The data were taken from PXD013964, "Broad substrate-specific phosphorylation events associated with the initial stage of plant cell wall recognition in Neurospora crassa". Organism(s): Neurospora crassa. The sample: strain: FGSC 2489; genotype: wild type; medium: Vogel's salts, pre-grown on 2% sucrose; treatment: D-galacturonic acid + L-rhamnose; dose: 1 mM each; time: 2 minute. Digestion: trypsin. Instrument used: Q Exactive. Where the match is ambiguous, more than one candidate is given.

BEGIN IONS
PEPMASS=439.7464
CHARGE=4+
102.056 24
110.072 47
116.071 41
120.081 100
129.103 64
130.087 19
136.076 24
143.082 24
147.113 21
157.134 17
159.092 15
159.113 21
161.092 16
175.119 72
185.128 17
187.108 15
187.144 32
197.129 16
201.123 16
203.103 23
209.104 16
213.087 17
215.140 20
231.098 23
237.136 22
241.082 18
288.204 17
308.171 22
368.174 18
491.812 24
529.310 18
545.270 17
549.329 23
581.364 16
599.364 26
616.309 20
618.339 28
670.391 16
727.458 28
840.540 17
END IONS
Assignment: VSTEELDAALKRPAQK (prob. 0.99)
Calculated mass: 1754.9527 Da; Backbone bonds with an ion: 8 of 15; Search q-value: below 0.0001; Source protein: Histidine biosynthesis trifunctional protein (his-3, P07685); Protein positions: 440-455; Protein's organism: Neurospora crassa; Precursor neutral mass: 1754.956 Da
Ions assigned: 102.056 [imm(E)], 129.103 [y1-H2O+], 130.087 [y1-NH3+], 147.113 [y1+], 159.113 [a2+], 187.108 [b2+], 491.812 [y9++], 549.329 [y10++], 599.364 [y5+], 670.391 [y12++], 727.458 [y6+], 840.540 [y7+]